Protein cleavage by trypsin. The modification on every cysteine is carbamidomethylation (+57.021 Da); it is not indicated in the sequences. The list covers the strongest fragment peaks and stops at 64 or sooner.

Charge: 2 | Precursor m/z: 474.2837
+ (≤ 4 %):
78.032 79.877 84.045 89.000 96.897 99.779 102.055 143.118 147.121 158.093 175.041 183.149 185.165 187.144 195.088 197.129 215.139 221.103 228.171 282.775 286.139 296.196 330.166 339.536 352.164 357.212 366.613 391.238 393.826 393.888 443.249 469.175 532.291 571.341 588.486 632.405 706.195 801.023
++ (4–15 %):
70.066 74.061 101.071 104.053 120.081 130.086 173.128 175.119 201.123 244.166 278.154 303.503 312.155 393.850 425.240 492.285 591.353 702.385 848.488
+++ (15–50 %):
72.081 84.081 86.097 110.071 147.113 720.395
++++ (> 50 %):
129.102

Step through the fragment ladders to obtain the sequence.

At charge 2+, a precursor m/z of 474.2837 gives a neutral mass of 946.553 Da.

The y series goes from the C-terminus, and its starting value is water plus a proton (19.018):
y1 147.113: +128.095 = K
y2 278.154: +131.041 = M
y3 391.238: +113.084 = L/I
y4 492.285: +101.047 = T
y5 591.353: +99.068 = V
y6 720.395: +129.042 = E
y7 848.488: +128.093 = K
Between the last y ion and the whole peptide (MH+): 99.07 = V

b series | from N-terminus | start H+ (1.007):
b2 228.171: +227.164 = possibly K + V
b3 357.212: +129.041 = E

Peptide matched to the spectrum: VKEVTLMK, computed mass 946.552 Da. These steps cannot tell L from I.

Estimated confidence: 0.99
Labelled peaks: y1 (147.113), y2 (278.154), y3 (391.238), y4 (492.285), y5 (591.353), y6 (720.395), y7 (848.488), b2 (228.171), b3 (357.212), y1-18 (129.102), y1-17 (130.086), y6-18 (702.385), internal-EVT-18 (312.155), internal-EVT (330.166), internal-EVTL (443.249), Imm-V (72.081), Imm-T (74.061), Imm-E-18 (84.045), Imm-K-17 (84.081), Imm-L/I (86.097), Imm-E (102.055), Imm-M (104.053)